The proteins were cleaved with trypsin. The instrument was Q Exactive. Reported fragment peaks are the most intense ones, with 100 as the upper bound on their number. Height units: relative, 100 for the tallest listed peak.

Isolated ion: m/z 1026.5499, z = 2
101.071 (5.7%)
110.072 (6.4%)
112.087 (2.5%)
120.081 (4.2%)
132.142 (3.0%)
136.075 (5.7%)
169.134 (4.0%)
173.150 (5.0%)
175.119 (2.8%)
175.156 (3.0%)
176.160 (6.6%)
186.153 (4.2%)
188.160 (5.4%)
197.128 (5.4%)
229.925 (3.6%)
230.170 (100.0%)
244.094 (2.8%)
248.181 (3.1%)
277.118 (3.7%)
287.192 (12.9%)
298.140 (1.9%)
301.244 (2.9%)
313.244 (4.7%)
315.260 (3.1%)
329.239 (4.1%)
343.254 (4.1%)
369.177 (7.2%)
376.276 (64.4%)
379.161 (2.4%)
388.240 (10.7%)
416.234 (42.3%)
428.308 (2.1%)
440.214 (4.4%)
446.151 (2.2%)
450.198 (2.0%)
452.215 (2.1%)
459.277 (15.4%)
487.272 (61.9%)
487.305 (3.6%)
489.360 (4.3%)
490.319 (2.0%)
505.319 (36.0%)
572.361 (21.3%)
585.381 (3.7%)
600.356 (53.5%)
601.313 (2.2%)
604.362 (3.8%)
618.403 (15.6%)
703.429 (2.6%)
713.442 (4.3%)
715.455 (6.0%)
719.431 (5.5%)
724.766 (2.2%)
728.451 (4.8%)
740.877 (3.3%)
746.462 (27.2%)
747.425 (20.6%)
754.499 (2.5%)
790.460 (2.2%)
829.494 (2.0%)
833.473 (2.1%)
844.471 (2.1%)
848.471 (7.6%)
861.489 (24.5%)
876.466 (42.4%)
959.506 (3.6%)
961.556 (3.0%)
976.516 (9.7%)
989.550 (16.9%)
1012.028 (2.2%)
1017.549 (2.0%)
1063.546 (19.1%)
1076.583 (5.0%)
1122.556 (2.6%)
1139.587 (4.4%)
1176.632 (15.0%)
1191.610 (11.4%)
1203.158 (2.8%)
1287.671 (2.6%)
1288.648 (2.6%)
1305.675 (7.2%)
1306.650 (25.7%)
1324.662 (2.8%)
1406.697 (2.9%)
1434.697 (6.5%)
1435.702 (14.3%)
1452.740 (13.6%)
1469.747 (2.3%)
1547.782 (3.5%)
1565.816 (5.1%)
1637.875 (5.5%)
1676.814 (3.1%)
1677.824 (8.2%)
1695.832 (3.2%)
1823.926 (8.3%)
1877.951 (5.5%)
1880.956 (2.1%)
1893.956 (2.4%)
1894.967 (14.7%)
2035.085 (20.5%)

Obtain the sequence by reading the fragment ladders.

The precursor at m/z 1026.5499, charge 2+, has a neutral mass of 2051.085 Da.

y-ion series, C-terminus onward, starting at 19.018 (water plus a proton):
y1 376.276: +357.258 = K(+229.16)
y2 505.319: +129.043 = E
y3 618.403: +113.084 = L/I
y4 746.462: +128.059 = Q
y5 861.489: +115.027 = D
y6 976.516: +115.027 = D
y7 1063.546: +87.030 = S
y8 1176.632: +113.086 = L/I
y9 1305.675: +129.043 = E
y10 1452.740: +147.065 = F
y11 1565.816: +113.076 = L/I
Last y ion to MH+: 486.28 = perhaps A + W, or E + Q, after taking off the terminal +229.16 (order unknown)

b series from the N-terminal end, starting value H+ (1.007):
b1 287.192: +286.185 = G with the terminal +229.16
b2 416.234: +129.042 = E
b3 487.272: +71.038 = A
b4 600.356: +113.084 = L/I
b5 747.425: +147.069 = F
b6 876.466: +129.041 = E
b7 989.550: +113.084 = L/I
b8 1076.583: +87.033 = S
b9 1191.610: +115.027 = D
b11 1434.697: +243.087 = perhaps D + Q, or E + N, or G + W (order unknown)
b12 1547.782: +113.085 = L/I
b13 1676.814: +129.032 = E
MH+ minus water minus the last b ion: 357.27 = K(+229.16)

Peptide match (tmt)-GEAIFELSDDQIEK(tmt); calc. mass 2051.083 Da. The masses do not tell L from I, so that choice is not read from the ladders.

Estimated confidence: 0.99
Peaks accounted for: {"101.071": "imm. Q", "120.081": "imm. F", "230.170": "cleaved tag", "244.094": "internal-DQ", "277.118": "internal-FE", "287.192": "b1+", "376.276": "y1+", "388.240": "a2+", "416.234": "b2+", "446.151": "internal-SDDQ", "459.277": "a3+", "487.272": "b3+", "487.305": "y2-H2O+", "505.319": "y2+", "572.361": "a4+", "600.356": "b4+", "618.403": "y3+", "719.431": "a5+", "728.451": "y4-H2O+", "746.462": "y4+", "747.425": "b5+", "848.471": "a6+", "861.489": "y5+", "876.466": "b6+", "961.556": "a7+", "976.516": "y6+", "989.550": "b7+", "1017.549": "parent-H2O++", "1063.546": "y7+", "1076.583": "b8+", "1176.632": "y8+", "1191.610": "b9+", "1287.671": "y9-H2O+", "1305.675": "y9+", "1406.697": "a11+", "1434.697": "b11+", "1452.740": "y10+", "1547.782": "b12+", "1565.816": "y11+", "1676.814": "b13+"}